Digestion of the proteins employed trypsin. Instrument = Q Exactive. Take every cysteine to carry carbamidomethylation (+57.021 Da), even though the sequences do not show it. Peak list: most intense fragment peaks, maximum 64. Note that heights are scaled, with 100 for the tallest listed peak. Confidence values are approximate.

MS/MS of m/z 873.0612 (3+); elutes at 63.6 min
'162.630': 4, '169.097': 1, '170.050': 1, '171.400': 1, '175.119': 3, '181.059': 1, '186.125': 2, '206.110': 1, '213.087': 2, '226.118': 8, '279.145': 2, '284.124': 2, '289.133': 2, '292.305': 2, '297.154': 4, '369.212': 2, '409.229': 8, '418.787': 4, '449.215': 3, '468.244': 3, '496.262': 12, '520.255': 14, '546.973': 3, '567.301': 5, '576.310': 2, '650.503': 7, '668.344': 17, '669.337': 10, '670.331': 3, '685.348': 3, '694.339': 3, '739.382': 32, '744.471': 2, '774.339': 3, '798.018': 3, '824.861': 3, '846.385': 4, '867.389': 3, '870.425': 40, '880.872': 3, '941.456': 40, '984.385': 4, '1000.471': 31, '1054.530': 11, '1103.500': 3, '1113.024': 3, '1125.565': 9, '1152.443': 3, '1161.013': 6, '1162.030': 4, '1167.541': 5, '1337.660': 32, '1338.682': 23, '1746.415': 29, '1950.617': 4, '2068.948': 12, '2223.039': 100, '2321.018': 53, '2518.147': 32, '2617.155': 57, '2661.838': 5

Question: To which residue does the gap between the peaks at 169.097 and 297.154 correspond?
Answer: The interval measures 128.057 and matches glutamine (Q), residue mass 128.059.

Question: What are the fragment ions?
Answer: 169.10 [b2], 175.12 [y1], 213.09 [internal PD], 226.12 [internal PQ], 279.15 [b3-H2O], 284.12 [internal PDA], 289.13 [internal CK], 297.15 [b3], 409.23 [y3], 468.24 [internal PDALA], 496.26 [y4], 520.26 [b6-H3PO4], 567.30 [y5], 668.34 [y6], 669.34 [y13^2+], 739.38 [y7], 774.34 [y21^3+], 867.39 [prec-NH3^3+], 870.43 [y8], 941.46 [y9], 1000.47 [y18^2+], 1054.53 [y10], 1161.01 [y21^2+], 1337.66 [y13], 2068.95 [y19-H3PO4], 2223.04 [y21-H3PO4], 2321.02 [y21], 2617.16 [prec]

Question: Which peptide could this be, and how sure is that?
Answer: APQPGS(ph)PNYCKPDALAMATASPHR
Probability: 0.99